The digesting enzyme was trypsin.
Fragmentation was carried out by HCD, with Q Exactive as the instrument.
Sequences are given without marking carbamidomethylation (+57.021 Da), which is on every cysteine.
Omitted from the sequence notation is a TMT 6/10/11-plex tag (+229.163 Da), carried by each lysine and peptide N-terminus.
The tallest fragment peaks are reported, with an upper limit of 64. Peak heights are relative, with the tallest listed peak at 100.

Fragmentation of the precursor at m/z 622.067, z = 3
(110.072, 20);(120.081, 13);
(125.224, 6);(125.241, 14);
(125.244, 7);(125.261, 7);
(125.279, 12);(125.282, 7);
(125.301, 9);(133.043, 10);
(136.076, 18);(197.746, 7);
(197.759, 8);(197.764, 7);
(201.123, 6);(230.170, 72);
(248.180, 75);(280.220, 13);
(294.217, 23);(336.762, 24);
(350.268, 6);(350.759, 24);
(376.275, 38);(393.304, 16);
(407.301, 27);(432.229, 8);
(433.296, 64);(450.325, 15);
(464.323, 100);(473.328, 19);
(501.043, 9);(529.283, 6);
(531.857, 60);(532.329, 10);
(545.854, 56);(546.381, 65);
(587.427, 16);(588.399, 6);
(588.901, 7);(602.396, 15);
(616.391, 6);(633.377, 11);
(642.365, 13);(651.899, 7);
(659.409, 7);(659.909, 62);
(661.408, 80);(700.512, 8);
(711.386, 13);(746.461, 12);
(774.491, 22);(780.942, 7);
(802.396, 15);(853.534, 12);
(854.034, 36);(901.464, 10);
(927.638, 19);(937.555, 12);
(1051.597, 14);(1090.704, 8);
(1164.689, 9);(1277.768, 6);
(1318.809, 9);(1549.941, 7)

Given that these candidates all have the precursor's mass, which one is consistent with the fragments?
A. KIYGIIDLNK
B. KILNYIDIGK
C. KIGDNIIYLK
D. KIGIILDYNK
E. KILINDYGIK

B, namely KILNYIDIGK. Matched b and y ions by option: 7 for A, 21 for B, 7 for C, 7 for D and 12 for E.

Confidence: 0.99
Peak assignments: 136.076 = imm. Y | 230.170 = tag ion | 294.217 = b1++ | 350.759 = b2++ | 376.275 = y1 | 407.301 = b3++ | 433.296 = y2 | 464.323 = b4++ | 545.854 = b5++ | 546.381 = y3 | 587.427 = b1 | 602.396 = b6++ | 616.391 = precursor-NH3+++ | 659.909 = b7++ | 661.408 = y4 | 700.512 = b2 | 774.491 = y5 | 927.638 = b4 | 937.555 = y6 | 1051.597 = y7 | 1090.704 = b5 | 1164.689 = y8 | 1277.768 = y9 | 1318.809 = b7